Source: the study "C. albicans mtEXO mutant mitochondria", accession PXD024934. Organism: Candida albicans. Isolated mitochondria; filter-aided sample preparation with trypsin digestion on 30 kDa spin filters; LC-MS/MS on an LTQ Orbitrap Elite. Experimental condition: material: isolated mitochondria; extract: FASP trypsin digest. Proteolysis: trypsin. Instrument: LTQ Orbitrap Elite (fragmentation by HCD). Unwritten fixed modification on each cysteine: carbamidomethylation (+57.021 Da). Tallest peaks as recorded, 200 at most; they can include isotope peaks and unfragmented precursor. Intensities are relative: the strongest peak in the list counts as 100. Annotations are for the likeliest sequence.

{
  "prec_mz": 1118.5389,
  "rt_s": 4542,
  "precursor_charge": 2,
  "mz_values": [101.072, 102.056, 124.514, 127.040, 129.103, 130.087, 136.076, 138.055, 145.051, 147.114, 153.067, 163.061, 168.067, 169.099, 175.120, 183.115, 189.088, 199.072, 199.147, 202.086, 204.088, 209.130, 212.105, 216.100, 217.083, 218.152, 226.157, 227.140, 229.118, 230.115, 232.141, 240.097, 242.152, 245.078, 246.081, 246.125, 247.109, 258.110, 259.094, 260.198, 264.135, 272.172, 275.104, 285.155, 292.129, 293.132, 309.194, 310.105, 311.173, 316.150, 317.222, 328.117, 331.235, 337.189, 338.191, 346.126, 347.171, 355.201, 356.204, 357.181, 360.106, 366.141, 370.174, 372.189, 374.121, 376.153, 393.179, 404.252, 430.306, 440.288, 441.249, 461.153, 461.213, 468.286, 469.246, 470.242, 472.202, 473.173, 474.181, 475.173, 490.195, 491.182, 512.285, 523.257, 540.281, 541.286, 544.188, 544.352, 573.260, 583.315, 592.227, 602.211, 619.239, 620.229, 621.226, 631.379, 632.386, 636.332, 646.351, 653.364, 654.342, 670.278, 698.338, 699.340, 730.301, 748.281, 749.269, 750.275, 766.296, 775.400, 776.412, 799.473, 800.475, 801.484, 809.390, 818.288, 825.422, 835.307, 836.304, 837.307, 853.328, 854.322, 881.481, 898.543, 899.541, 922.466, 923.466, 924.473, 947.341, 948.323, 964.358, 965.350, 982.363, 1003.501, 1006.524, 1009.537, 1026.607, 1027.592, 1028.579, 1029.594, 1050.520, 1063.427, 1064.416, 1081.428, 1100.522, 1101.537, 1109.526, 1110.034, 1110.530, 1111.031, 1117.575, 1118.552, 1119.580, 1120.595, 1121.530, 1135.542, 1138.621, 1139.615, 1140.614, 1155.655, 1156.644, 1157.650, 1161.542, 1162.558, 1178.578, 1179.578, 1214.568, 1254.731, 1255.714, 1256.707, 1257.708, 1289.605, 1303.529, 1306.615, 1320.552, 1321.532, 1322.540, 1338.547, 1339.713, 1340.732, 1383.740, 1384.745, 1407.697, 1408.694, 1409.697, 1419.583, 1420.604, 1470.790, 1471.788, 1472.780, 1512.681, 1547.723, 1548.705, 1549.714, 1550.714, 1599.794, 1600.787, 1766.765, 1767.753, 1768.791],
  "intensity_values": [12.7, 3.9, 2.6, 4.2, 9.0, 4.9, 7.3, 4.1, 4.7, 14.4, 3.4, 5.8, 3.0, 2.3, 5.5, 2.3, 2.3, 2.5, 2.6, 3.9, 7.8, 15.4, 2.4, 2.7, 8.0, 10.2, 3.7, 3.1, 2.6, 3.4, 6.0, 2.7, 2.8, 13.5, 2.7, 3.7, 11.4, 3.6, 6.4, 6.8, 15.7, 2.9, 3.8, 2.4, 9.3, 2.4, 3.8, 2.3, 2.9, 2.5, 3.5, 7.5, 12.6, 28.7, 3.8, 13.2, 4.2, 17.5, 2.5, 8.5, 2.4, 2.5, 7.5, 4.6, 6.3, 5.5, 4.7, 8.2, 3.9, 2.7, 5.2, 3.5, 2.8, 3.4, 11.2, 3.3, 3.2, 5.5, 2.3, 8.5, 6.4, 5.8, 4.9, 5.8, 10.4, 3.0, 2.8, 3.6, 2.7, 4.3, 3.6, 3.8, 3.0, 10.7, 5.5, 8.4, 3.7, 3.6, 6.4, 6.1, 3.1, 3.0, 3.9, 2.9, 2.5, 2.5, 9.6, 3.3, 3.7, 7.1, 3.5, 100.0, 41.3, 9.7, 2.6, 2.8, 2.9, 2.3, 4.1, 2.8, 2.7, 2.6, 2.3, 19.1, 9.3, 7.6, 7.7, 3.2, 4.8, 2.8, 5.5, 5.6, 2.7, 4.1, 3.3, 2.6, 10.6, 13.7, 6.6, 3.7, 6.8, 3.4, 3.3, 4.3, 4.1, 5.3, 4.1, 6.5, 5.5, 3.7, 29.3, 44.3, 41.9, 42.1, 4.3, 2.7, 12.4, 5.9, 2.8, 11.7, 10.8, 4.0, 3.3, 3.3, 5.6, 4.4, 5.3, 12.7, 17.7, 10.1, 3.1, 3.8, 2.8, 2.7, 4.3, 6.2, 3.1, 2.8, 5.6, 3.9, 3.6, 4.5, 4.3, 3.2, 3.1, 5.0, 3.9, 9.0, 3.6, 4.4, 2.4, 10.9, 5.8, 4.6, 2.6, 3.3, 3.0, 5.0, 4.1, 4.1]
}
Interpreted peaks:
- 147.114: y1
- 260.198: y2
- 331.235: y3
- 430.306: y4
- 544.352: y5
- 631.379: y6
- 799.473: y8
- 898.543: y9
- 1027.592: y10
- 1155.655: y11
- 1254.731: y12
- 1383.740: y13
- 1470.790: y14
- 922.466: y17²⁺
- 292.129: b2
- 393.179: b3
- 766.296: b6
- 853.328: b7
- 982.363: b8
- 1081.428: b9
- 1338.547: b11
- 129.103: y1-H2O
- 130.087: y1-NH3
- 1138.621: y11-NH3
- 275.104: b2-NH3
- 376.153: b3-NH3
- 490.195: b4-H2O
- 491.182: b4-NH3
- 619.239: b5-H2O
- 620.229: b5-NH3
- 748.281: b6-H2O
- 749.269: b6-NH3
- 835.307: b7-H2O
- 836.304: b7-NH3
- 964.358: b8-H2O
- 965.350: b8-NH3
- 1063.427: b9-H2O
- 1064.416: b9-NH3
- 1321.532: b11-NH3
- 1419.583: b12-H2O
- 1420.604: b12-NH3
- 101.072: a1
- 264.135: a2
- 1109.526: precursor-H2O²⁺
- 1110.034: precursor-NH3²⁺
- 169.099: int. PA
- 189.088: int. TD-CO
- 199.072: int. TD-H2O
- 217.083: int. TD
- 229.118: int. EV
- 230.115: int. QE-CO
- 240.097: int. QE-H2O
- 245.078: int. DE
- 258.110: int. QE
- 259.094: int. EE
- 285.155: int. NVA
- 316.150: int. SEV
- 328.117: int. TDE-H2O
- 346.126: int. TDE
- 355.201: int. VPAS
- 357.181: int. EVQ
- 370.174: int. PASN
- 372.189: int. ASNV
- 374.121: int. DEE
- 461.153: int. DEES
- 469.246: int. PASNV
- 475.173: int. TDEE
- 540.281: int. PASNVA
- 102.056: imm E
- 136.076: imm Y
- 246.081: int. DE isotope
- 293.132: b2 isotope
- 356.204: int. VPAS isotope
- 541.286: int. PASNVA isotope
- 632.386: y6 isotope
- 750.275: b6-NH3 isotope
- 800.475: y8 isotope
- 801.484: y8 2nd isotope
- 837.307: b7-NH3 isotope
- 899.541: y9 isotope
- 1110.530: precursor-NH3²⁺ isotope
- 1111.031: precursor-NH3²⁺ 2nd isotope
- 1139.615: y11-NH3 isotope
- 1140.614: y11-NH3 2nd isotope
- 1322.540: b11-NH3 isotope
- 1384.745: y13 isotope
- 1471.788: y14 isotope
- 1472.780: y14 2nd isotope
Peptide: QYTDEESEVQEVPASNVALK
Certainty: confident, 99%
Modified residues: none
Molecular formula: C95H150N24O38
Error: +4.0 ppm
Explained intensity: 51%
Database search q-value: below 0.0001
Precursor neutral mass: 2235.063 Da